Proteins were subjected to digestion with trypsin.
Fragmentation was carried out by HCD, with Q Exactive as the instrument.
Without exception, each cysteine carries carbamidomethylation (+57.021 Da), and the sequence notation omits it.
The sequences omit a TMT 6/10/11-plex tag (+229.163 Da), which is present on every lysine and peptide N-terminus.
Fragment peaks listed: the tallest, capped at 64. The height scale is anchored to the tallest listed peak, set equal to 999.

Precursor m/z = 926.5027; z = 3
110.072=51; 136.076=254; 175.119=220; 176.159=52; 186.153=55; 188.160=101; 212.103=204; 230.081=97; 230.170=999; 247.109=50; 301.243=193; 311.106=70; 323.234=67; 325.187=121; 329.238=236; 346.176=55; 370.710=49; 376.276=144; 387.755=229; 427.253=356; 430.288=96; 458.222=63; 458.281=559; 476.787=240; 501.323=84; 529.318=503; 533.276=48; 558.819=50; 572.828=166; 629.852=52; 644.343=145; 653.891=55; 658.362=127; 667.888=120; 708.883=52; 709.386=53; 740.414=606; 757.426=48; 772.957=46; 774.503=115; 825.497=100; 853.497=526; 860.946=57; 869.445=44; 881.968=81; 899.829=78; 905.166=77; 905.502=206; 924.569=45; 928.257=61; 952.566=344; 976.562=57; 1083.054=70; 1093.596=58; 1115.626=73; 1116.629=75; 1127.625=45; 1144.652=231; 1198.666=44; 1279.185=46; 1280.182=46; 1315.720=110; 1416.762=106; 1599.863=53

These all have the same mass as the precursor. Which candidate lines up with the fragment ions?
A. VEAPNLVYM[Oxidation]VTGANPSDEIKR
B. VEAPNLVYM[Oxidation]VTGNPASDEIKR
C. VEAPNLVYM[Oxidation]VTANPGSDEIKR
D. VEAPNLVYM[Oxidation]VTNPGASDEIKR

Answer: B (VEAPNLVYM[Oxidation]VTGNPASDEIKR). Totals of matched b and y ions: 17 for A, 19 for B, 16 for C and 16 for D.

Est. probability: 0.99
Peak identities: 230.170 is cleaved tag | 740.414 is b5 | 458.281 is b2 | 853.497 is b6 | 529.318 is b3 | 952.566 is b7 | 136.076 is imm(Y) | 329.238 is b1 | 1144.652 is y8 | 387.755 is y4²⁺ | 175.119 is y1 | 905.502 is prec-CH4SO³⁺+i | 212.103 is internal PN | 301.243 is a1 | 572.828 is y8²⁺ | 658.362 is y10²⁺ | 325.187 is internal PNL | 774.503 is y4 | 1315.720 is y10 | 1416.762 is y11 | 825.497 is a6 | 430.288 is a2 | 501.323 is a3 | 905.166 is prec-CH4SO³⁺ | 1116.629 is b8+i | 1115.626 is b8 | 311.106 is internal YM[Oxidation] | 323.234 is y3²⁺ | 976.562 is y6 | 709.386 is y11²⁺+i | 629.852 is y9²⁺ | 708.883 is y11²⁺ | 247.109 is internal M[Oxidation]V | 924.569 is a7 | 1127.625 is y8-NH3 | 1198.666 is b9-CH4SO